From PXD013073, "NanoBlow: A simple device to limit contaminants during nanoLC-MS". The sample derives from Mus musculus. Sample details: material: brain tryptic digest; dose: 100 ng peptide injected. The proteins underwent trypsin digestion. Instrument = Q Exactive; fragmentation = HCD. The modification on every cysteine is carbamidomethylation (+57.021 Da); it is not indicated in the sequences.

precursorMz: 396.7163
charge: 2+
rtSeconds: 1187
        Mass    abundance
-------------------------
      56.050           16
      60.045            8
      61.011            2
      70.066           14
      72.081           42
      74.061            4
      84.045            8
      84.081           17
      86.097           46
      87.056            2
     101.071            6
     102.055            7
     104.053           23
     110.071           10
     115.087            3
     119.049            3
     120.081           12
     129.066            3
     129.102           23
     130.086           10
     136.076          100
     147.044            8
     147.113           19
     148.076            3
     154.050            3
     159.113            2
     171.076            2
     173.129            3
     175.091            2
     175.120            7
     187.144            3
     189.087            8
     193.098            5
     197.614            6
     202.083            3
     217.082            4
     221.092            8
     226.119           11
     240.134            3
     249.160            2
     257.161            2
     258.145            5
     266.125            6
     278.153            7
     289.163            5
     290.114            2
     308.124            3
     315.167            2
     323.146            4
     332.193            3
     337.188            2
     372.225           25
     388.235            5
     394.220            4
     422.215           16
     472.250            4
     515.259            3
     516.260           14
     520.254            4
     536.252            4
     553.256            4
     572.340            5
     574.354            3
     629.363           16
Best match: YGSLPQK
Posterior probability: 0.98
Close rivals: -
Molecular formula: C36H57N9O11; Precursor mass error: +0.4 ppm; Matched intensity: 54%; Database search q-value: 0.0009; Residues the ladder does not order: P5-Q6
Assigned peaks: 147.11 is y1 | 372.23 is y3 | 572.34 is y5 | 629.36 is y6 | 221.09 is b2 | 308.12 is b3 | 129.10 is y1-H2O | 130.09 is y1-NH3 | 257.16 is y2-H2O | 258.15 is y2-NH3 | 290.11 is b3-H2O | 193.10 is a2 | 226.12 is internal-PQ | 60.05 is immonium S | 70.07 is immonium P | 84.05 is immonium Q-NH3 | 84.08 is immonium K-NH3 | 86.10 is immonium L/I | 101.07 is immonium Q | 136.08 is immonium Y